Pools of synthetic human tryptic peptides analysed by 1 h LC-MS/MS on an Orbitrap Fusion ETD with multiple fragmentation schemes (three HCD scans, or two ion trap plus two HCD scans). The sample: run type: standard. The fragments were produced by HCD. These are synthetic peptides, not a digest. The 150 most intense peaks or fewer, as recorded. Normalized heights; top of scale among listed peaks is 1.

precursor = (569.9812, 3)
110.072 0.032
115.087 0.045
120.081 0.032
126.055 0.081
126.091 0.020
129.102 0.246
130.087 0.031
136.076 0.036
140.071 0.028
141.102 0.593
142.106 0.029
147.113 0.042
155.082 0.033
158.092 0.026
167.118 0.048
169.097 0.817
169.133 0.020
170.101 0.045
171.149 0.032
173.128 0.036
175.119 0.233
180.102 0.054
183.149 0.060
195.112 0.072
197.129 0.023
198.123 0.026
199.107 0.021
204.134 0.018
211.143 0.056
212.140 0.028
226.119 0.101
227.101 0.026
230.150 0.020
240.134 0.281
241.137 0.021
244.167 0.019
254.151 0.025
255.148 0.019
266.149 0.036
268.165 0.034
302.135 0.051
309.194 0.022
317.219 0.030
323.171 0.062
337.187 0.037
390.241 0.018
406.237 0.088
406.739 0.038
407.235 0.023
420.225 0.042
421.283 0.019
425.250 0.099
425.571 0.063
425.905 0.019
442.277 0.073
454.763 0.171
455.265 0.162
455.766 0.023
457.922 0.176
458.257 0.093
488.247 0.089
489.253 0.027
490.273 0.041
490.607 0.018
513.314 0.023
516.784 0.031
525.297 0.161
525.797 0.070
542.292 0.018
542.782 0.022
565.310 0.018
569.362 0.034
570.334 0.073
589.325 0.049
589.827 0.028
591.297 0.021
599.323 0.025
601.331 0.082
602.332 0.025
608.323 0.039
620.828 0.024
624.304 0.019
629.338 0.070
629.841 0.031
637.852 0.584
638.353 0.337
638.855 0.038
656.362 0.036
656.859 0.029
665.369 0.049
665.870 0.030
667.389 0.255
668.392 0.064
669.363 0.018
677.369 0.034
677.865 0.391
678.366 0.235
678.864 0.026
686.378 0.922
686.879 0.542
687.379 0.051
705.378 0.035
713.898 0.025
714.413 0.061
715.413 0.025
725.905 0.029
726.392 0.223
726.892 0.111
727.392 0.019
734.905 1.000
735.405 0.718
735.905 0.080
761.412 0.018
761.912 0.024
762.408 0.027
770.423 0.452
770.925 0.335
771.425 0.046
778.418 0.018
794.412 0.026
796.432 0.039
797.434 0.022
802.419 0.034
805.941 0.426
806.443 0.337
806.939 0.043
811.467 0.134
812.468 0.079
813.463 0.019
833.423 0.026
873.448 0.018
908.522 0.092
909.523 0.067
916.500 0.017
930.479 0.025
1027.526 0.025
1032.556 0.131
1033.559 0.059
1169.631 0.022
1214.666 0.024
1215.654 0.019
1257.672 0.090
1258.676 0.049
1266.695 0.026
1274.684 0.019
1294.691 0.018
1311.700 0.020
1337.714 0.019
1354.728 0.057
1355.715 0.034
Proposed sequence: PAAPPPQPREPGAPGLR [0.99]
Elemental formula: C76H122N24O21
Precursor mass error: +0.1 ppm
Matched intensity: 76%
Bond coverage: 12 of 16
Measured neutral mass: 1706.922 Da
Matched peaks:
734.905	y14++
686.378	y13++
169.097	b2
735.405	y14++ isotope
141.102	a2
637.852	y12++
686.879	y13++ isotope
770.423	y15++
805.941	y16++
677.865	y13-NH3++
638.353	y12++ isotope
806.443	y16++ isotope
770.925	y15++ isotope
240.134	b3
667.389	y7
678.366	y13-NH3++ isotope
175.119	y1
726.392	y14-NH3++
525.297	y10++
1032.556	y10-NH3
726.892	y14-NH3++ isotope
226.119	int. PQ
425.250	y4-NH3
1257.672	y12-NH3
735.905	y14++ 2nd isotope
442.277	y4
195.112	int. PP
525.797	y10++ isotope
629.338	y12-NH3++
668.392	y7 isotope
323.171	int. PPQ
1033.559	y10-NH3 isotope
1354.728	y13-NH3
687.379	y13++ 2nd isotope
589.325	y11++
1258.676	y12-NH3 isotope
167.118	int. PP-CO
771.425	y15++ 2nd isotope
170.101	b2 isotope
806.939	y16++ 2nd isotope
420.225	int. PPPQ
490.273	y14+++
796.432	y8
638.855	y12++ 2nd isotope
337.187	b4
266.149	int. APP
268.165	int. PGL
677.369	y13-H2O++
155.082	int. PG
516.784	y10-NH3++
629.841	y12-NH3++ isotope
142.106	a2 isotope
725.905	y14-H2O++
589.827	y11++ isotope
212.140	a3
762.408	y15-NH3++ isotope
227.101	int. EP
198.123	int. PQ-CO
158.092	y1-NH3
678.864	y13-NH3++ 2nd isotope
761.912	y15-NH3++
513.314	y5
309.194	a4
797.434	y8 isotope
199.107	int. EP-CO
241.137	b3 isotope
727.392	y14-NH3++ 2nd isotope
490.607	y14+++ isotope
778.418	y8-H2O
761.412	y15-H2O++